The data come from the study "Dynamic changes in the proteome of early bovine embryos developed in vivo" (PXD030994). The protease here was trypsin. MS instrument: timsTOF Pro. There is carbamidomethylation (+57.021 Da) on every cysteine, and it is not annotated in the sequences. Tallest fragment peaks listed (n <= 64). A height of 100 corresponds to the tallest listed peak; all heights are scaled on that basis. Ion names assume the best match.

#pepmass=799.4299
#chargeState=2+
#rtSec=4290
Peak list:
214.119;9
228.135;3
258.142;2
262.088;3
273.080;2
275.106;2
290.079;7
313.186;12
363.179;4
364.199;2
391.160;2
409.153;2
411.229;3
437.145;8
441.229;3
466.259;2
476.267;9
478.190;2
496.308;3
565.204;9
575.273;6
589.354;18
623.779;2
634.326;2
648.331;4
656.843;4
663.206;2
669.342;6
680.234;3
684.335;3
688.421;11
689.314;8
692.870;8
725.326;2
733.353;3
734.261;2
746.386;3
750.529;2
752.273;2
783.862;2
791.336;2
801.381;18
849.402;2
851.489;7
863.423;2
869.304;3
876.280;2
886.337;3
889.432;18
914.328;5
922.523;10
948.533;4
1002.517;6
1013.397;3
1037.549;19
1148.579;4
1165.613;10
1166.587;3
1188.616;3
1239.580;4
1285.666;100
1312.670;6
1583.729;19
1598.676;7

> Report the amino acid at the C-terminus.
That is arginine (R).

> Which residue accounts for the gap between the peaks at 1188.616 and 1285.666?
The spacing of 97.050 matches proline (P), whose residue mass is 97.053.

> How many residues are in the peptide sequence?
The peptide has 15 residues.

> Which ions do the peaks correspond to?
214.119 is b2, 313.186 is b3, 575.273 is y5, 634.326 is y12-H2O^2, 689.314 is y6, 692.870 is y13^2, 889.432 is y8, 1002.517 is y9, 1188.616 is y11, 1285.666 is y12

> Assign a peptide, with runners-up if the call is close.
NVVPSVLSINGDLDR (almost certain, 99%)